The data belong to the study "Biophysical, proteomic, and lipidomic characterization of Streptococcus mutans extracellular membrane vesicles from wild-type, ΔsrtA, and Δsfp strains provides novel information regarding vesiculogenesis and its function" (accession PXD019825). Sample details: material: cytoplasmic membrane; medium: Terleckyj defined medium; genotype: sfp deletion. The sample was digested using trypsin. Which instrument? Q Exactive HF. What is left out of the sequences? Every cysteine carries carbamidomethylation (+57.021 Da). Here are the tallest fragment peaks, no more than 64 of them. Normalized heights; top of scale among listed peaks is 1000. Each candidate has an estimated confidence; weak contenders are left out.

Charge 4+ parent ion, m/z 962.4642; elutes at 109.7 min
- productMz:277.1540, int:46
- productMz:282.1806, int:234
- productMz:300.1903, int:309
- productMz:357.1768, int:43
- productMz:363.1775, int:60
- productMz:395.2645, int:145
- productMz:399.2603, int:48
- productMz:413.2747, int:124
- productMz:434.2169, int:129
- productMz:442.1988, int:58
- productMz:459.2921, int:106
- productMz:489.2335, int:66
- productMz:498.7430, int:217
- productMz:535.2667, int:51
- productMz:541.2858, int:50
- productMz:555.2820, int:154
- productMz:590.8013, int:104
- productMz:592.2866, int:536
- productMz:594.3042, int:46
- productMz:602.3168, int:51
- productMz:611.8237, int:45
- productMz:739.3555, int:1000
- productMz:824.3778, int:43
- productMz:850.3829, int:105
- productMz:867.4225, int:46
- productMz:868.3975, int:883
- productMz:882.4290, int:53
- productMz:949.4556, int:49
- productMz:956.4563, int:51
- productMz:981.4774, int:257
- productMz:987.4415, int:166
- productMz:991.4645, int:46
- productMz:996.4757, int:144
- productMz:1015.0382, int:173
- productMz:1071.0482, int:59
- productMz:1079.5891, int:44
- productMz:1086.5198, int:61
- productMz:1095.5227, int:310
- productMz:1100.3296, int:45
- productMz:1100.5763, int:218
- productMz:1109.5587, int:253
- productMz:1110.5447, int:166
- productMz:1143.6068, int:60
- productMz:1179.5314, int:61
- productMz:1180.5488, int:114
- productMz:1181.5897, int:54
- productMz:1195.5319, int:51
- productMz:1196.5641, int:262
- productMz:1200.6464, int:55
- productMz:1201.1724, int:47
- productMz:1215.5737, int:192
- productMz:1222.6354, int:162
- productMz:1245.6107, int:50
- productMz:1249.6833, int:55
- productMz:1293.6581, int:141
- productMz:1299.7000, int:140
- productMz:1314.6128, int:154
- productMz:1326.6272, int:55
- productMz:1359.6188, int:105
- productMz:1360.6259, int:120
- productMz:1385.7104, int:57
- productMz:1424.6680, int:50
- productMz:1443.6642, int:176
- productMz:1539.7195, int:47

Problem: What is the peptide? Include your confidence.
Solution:
1) LPDYLHQELLAMDEKTKEDAFYTNLEFGTAGMR (99%)

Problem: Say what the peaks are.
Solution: 363.18 [y3] | 434.22 [y4] | 535.27 [y5] | 592.29 [y6] | 739.36 [y7] | 868.40 [y8] | 981.48 [y9] | 1095.52 [y10] | 1196.56 [y11] | 1359.62 [y12] | 489.23 [b4] | 602.32 [b5] | 867.42 [b7] | 996.48 [b8] | 498.74 [b8++] | 1109.56 [b9] | 555.28 [b9++] | 1222.64 [b10] | 611.82 [b10++] | 1293.66 [b11] | 949.46 [b16++] | 850.38 [y8-H2O] | 1179.53 [y11-NH3] | 1360.63 [y24-H2O++] | 1424.67 [b24-H2O++] | 277.15 [internal YL] | 357.18 [internal NLE]